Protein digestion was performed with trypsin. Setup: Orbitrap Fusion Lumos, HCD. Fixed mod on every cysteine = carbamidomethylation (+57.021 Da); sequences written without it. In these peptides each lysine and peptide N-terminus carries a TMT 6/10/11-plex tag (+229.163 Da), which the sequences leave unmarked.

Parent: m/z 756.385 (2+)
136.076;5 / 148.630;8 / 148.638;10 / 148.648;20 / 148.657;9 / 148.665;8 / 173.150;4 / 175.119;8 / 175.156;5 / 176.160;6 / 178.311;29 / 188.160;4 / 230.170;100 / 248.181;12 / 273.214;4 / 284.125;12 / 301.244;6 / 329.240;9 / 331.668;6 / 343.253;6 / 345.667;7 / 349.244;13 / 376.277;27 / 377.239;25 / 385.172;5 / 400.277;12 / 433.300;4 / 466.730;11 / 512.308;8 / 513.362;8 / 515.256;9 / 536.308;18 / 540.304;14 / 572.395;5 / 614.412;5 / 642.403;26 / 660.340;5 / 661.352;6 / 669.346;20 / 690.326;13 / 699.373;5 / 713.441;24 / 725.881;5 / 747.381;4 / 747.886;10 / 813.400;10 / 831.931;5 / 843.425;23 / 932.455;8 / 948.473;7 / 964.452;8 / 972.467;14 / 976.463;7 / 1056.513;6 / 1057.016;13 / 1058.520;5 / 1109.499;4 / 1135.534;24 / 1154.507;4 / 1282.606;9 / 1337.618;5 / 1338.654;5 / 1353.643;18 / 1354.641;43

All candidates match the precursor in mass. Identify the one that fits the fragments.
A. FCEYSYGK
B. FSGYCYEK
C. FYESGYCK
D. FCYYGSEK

The answer is C, FYESGYCK.

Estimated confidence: 99%
Ion assignments:
| m/z | ion |
|---|---|
| 376.277 | y1 |
| 536.308 | y2 |
| 699.373 | y3 |
| 843.425 | y5 |
| 972.467 | y6 |
| 1135.534 | y7 |
| 377.239 | b1 |
| 540.304 | b2 |
| 669.346 | b3 |
| 813.400 | b5 |
| 976.463 | b6 |
| 349.244 | a1 |
| 512.308 | a2 |
| 948.473 | a6 |
| 747.381 | precursor-H2O++ |
| 136.076 | immonium Y |
| 230.170 | intact tag |